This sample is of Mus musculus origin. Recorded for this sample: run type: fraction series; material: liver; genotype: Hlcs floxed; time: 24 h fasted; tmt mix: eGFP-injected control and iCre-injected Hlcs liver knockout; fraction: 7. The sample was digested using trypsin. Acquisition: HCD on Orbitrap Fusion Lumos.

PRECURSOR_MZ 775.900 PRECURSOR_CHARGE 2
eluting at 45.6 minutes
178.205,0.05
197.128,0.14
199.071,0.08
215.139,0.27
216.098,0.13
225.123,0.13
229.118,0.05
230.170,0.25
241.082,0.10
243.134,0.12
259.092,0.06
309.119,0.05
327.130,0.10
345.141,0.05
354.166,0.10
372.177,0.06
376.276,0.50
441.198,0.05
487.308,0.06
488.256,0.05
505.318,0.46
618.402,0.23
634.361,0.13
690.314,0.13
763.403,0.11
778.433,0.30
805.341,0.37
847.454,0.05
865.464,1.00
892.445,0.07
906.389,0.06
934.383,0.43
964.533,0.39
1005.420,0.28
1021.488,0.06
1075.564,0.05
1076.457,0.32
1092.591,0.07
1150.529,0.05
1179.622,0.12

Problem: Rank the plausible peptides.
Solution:
1) ELESQVSC[+57.0215]LEK[+229.1629], 99%

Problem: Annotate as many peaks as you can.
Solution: a2 (215.139), int(SQ) (216.098), b2-H2O (225.123), tag ion (230.170), b2 (243.134), int(ESQ-H2O) (327.130), int(ESQ) (345.141), b3-H2O (354.166), b3 (372.177), y1 (376.276), b4-H2O (441.198), y2-H2O (487.308), y2 (505.318), y3 (618.402), y4 (778.433), y5-H2O (847.454), y5 (865.464), y6 (964.533), y7-NH3 (1075.564), y7 (1092.591), y8 (1179.622)

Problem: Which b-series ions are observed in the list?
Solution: b2 and b3.

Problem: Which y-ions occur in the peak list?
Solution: y1, y2, y3, y4, y5, y6, y7 and y8.